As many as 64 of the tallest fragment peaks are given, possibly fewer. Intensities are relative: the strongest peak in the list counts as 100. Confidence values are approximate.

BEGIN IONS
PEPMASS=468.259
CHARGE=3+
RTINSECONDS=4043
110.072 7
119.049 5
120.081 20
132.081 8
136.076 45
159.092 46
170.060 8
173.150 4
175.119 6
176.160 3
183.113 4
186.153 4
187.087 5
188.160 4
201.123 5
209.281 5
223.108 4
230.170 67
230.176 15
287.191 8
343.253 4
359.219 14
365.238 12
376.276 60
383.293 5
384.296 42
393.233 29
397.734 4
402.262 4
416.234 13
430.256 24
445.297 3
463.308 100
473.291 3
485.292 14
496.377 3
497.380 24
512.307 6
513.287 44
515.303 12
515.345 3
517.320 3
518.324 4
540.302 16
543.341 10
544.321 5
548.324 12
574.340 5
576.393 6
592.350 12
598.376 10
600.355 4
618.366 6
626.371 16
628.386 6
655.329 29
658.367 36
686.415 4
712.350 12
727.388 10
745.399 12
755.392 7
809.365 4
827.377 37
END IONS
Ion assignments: y1 +K(tmt) = 376.276 | y2 +S = 463.308 | y3 +L = 576.393 | b1 +(tmt)-Y = 393.233 | b2 +F = 540.302 | b3 +D = 655.329 | b4 +G = 712.350 | b5 +D = 827.377 | y2-H2O = 445.297 | b5-H2O = 809.365 | a1 = 365.238 | a2 = 512.307 | imm F = 120.081 | imm Y = 136.076 | whole tag = 230.170
Top candidate: (tmt)-YFDGDLSK(tmt)
Certainty: 99%
Calculated mass: 1401.7546 Da | Matched intensity: 46% | Bond coverage: 7 of 7 | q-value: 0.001 | Protein match: Glucosamine-6-phosphate deaminase 2 (GNPDA2, Q8TDQ7) | Measured neutral mass: 1401.755 Da

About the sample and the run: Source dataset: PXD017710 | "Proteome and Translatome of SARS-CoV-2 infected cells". The sample is from Homo sapiens. Sample details: run type: fraction series; material: cells; fraction: 4. The proteins were cleaved with trypsin. Mass spectrometer: Q Exactive HF. Fragmentation method: HCD.